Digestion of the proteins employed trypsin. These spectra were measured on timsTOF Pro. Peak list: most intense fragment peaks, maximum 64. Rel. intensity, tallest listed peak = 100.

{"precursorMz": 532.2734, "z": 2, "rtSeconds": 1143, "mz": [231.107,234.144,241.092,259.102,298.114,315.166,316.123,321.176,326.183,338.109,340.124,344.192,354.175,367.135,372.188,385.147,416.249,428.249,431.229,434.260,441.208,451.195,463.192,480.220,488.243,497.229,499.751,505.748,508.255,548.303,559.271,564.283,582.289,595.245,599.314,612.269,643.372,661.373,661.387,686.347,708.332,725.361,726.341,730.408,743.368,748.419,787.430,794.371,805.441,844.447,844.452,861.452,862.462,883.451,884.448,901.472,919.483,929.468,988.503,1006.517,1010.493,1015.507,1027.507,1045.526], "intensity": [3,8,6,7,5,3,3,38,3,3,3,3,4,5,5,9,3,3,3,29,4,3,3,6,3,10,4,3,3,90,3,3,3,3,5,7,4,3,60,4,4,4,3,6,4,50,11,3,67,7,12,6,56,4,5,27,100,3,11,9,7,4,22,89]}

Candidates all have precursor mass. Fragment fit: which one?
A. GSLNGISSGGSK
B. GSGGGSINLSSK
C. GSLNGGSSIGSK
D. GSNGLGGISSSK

GSGGGSINLSSK, option B.

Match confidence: almost certain, 99%
Ions assigned: 919.483 [y10], 548.303 [y5], 805.441 [y8], 661.387 [y6], 862.462 [y9], 748.419 [y7], 321.176 [y3], 434.260 [y4], 901.472 [y10-H2O], 844.452 [y9-H2O], 988.503 [y11-H2O], 787.430 [y8-H2O], 385.147 [b6-H2O], 1006.517 [y11], 234.144 [y2], 259.102 [b4], 612.269 [b8-H2O], 730.408 [y7-H2O], 241.092 [b4-H2O], 298.114 [b5-H2O], 372.188 [internal GSIN], 643.372 [y6-H2O], 743.368 [b9], 725.361 [b9-H2O], 316.123 [b5], 315.166 [internal SIN], 428.249 [internal SINL], 726.341 [b9-NH3], 416.249 [y4-H2O], 231.107 [a4]